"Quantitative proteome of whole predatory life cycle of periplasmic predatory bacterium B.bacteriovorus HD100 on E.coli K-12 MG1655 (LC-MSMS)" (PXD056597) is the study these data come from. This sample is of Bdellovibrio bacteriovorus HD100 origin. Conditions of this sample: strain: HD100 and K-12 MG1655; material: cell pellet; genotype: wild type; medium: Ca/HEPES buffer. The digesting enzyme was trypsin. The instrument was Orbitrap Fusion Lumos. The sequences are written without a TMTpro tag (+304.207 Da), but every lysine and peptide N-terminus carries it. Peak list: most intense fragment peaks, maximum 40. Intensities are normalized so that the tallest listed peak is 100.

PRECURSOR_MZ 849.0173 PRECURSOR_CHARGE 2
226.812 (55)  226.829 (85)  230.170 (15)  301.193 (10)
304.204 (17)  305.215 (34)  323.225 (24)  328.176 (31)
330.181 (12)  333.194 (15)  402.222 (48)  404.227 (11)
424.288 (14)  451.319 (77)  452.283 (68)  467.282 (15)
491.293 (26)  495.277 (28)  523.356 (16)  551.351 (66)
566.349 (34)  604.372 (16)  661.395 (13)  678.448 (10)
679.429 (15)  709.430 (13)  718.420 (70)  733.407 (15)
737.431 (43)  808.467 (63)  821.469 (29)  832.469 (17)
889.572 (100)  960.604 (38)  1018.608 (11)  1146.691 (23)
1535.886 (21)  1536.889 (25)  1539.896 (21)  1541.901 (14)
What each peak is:
intact tag	305.215
a1	424.288
y1	451.319
b1	452.283
a2	523.356
b2	551.351
y2	566.349
y3	679.429
a3	709.430
b3	737.431
b4	808.467
y5	889.572
y6	960.604
b6	1018.608
y7	1146.691
Likeliest peptide: FVWAPLIDK [confident]
Modified residues: only the fixed ones; Calculated mass: 1696.0209 Da; Precursor error: -0.5 ppm; Bond coverage: 7 of 8; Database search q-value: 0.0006; Protein: AmpG protein (Bd0333, Q6MQW9); Species: Bdellovibrio bacteriovorus; Measured neutral mass: 1696.020 Da; Order taken from the database: P5-L6